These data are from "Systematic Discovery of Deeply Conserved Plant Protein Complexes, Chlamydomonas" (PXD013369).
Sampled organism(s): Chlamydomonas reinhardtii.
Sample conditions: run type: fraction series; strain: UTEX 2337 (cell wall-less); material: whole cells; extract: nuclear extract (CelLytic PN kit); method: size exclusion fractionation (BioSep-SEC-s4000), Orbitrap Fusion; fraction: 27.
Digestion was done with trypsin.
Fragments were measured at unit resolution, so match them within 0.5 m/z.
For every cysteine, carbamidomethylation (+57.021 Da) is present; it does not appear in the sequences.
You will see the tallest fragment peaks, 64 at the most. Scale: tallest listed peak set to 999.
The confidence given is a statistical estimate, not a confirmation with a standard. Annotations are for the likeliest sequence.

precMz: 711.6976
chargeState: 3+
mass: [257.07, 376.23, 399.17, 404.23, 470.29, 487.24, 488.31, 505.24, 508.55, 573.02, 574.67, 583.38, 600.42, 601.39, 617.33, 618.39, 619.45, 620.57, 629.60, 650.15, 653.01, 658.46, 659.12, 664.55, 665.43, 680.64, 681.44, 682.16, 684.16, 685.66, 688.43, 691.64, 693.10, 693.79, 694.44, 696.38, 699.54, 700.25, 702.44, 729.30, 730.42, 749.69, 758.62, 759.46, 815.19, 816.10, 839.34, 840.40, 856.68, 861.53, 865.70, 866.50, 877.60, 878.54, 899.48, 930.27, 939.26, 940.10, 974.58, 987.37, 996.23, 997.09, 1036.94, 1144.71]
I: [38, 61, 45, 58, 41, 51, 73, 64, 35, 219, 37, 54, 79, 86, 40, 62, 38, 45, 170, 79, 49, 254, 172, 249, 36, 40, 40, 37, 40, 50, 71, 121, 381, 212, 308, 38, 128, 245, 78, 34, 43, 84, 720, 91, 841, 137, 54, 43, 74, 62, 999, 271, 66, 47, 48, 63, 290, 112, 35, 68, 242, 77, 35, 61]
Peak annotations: 257.07 = b3, 404.23 = b4, 487.24 = b5-H2O, 488.31 = b5-NH3, 505.24 = b5, 573.02 = y10^2, 601.39 = b6-NH3, 618.39 = b6, 629.60 = y11^2, 659.12 = y5, 664.55 = y17^3, 693.79 = y12^2, 730.42 = b7-NH3, 749.69 = y13-H2O^2 or y13-NH3^2, 758.62 = y13^2, 815.19 = y14^2, 865.70 = y15^2, 877.60 = y7, 878.54 = y7 iso1, 939.26 = y16^2, 996.23 = y17^2, 1144.71 = y10
Top hit: AANFTLEELPAVMSYLHAR, 0.99
Calculated monoisotopic mass: 2132.0725 Da | Precursor error: -0.7 ppm | Explained intensity: 57% | Bond coverage: 10 of 18 | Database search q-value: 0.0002 | Protein match: Peptidase U32 collagenase domain-containing protein (CHLRE_01g052601v5, A0A2K3E859) | Residues: 65-83 | Protein's organism: Chlamydomonas reinhardtii | Precursor neutral mass: 2132.071 Da